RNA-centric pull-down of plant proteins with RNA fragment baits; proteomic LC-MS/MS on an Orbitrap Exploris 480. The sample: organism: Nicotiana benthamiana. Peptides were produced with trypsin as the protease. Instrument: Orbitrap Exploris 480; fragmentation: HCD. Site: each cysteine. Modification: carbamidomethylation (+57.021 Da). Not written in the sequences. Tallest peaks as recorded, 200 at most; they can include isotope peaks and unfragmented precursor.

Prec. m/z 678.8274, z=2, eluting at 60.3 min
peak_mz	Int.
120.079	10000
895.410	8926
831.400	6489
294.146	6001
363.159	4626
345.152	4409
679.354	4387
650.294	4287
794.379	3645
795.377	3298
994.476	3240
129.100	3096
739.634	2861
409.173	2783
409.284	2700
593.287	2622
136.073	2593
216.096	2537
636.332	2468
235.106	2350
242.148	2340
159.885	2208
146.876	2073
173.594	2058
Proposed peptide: FSQVTSNALDM(ox)K
Estimated confidence: 99%
Modified residues: oxidation on M11
Elemental formula: C57H93N15O21S
Monoisotopic mass: 1355.6391 Da
Error: +0.8 ppm
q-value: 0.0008
Residues the ladder does not order: F1-S2, S6-N7, A8-L9, M11-K12
Peaks accounted for:
immonium F: 120.079
y1-H2O: 129.100
SQ internal: 216.096
b2: 235.106
y2: 294.146
b3-H2O: 345.152
b3: 363.159
y3: 409.173
y5: 593.287
y7: 794.379
y7 isotope: 795.377
y8: 895.410
y9: 994.476